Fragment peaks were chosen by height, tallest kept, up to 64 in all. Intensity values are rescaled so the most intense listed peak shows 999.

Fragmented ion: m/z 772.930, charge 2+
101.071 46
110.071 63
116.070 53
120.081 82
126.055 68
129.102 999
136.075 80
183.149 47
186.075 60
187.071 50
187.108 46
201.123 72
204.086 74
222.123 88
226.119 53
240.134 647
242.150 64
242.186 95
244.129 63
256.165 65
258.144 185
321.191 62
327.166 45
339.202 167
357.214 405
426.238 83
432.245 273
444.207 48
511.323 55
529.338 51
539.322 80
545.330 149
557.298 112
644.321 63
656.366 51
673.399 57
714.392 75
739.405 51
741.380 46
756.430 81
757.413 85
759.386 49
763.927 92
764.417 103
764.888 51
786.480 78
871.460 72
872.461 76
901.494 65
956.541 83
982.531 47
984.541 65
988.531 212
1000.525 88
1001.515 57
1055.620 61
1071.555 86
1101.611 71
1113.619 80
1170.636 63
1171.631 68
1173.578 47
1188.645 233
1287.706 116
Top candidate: EKVSISDLQLKADV [0.99]
Chemical formula: C67H117N17O24
Matched intensity: 58%
Cleavages seen: 10 of 13
From protein: Anamorsin homolog (LOC103509926, A0A3Q0IYZ8)
Species: Diaphorina citri
Measured neutral mass: 1543.845 Da
Residues whose order the peaks leave open: E1-K2, K11-D13
What each peak is:
y4: 432.245
y5 +L: 545.330
y6 +Q: 673.399
y7 +L: 786.480
y8 +D: 901.494
y9 +S: 988.531
y10 +I: 1101.611
y11 +S: 1188.645
y12 +V: 1287.706
b2 +EK: 258.144
b3 +V: 357.214
b7: 759.386
b8 +L: 872.461
b9 +Q: 1000.525
b10 +L: 1113.619
b13++ +KAD: 714.392
y6-NH3: 656.366
y11-H2O: 1170.636
y11-NH3: 1171.631
b2-H2O: 240.134
b3-H2O: 339.202
b4-H2O: 426.238
b5-H2O: 539.322
b7-H2O: 741.380
b9-H2O: 982.531
prec-H2O++: 763.927
prec-NH3++: 764.417
internal AD: 187.071
internal VS: 187.108
internal SI: 201.123
internal LQ: 242.150
internal LK: 242.186
internal SDLQ: 444.207
Q immonium: 101.071

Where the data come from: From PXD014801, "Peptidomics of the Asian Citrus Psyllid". The origin of the sample is Diaphorina citri. There was no protease digestion in this experiment. Mass spectrometer used: Orbitrap Fusion Lumos.